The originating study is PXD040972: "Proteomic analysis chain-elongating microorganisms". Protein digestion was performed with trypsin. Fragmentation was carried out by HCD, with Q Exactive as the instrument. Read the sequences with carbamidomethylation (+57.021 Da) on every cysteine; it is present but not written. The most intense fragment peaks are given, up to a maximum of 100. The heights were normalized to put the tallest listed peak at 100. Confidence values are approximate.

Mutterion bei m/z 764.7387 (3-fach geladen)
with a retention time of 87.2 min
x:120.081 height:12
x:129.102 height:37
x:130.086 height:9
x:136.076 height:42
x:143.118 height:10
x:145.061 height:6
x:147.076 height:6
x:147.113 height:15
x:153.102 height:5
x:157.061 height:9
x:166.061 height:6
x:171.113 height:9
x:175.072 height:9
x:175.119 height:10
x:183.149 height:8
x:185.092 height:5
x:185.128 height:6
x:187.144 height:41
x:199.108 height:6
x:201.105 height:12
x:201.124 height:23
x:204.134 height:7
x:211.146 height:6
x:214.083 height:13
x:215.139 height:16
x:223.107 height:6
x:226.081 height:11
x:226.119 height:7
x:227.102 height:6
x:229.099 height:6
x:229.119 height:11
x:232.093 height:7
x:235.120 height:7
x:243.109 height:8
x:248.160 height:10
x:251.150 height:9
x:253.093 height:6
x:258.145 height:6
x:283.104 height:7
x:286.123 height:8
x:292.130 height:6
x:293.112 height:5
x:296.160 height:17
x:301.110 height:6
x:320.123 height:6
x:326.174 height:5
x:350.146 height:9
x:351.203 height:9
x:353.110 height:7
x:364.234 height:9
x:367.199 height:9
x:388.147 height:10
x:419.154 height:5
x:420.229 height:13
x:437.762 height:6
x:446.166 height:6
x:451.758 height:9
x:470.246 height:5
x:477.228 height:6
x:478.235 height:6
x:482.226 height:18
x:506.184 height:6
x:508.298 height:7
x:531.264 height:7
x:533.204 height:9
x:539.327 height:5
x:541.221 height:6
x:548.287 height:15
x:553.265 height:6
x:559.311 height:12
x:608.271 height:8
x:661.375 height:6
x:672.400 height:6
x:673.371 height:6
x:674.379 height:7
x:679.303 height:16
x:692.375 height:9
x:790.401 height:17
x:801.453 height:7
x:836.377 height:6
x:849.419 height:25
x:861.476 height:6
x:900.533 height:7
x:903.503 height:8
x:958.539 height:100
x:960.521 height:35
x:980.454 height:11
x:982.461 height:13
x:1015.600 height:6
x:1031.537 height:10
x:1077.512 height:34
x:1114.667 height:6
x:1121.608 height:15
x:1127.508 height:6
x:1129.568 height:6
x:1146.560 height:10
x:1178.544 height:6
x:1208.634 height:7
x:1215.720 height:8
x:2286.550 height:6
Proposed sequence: TIKPHDPLLVTPMGIAMNDTK
Assignment confidence: 99%
Could also be: n/a
Elemental formula: C101H170N26O30S2
Theoretical neutral mass: 2291.2018 Da
Mass error: -3.3 ppm
Cleavages seen: 13 of 20
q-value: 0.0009
Order not shown by the fragments: T1-I2, K3-D6, P7-L8, G14-I15, N18-D19
Identified fragments: 187.144 (a2), 129.102 (y1-18), 1077.512 (y10), 849.419 (y8), 482.226 (y9-17(2+)), 679.303 (y6), 215.139 (b2), 147.113 (y1), 980.454 (y9), 248.160 (y2), 350.146 (int PHD), 451.758 (b8(2+)), 130.086 (y1-17), 692.375 (b6), 286.123 (int PMG), 608.271 (y5), 1215.720 (b11), 508.298 (b9(2+)), 1015.600 (b9), 477.228 (y4), 1178.544 (y11), 673.371 (int PHDPLL), 1114.667 (b10), 470.246 (int PMGIA)
Likely interfering peptide: SSGSSYPSLLQCLK (2+), giving 175.072 (b2), 232.093 (b3), 420.229 (y3), 548.287 (y4), 661.375 (y5), 958.539 (y8), 1121.608 (y9), 1208.634 (y10)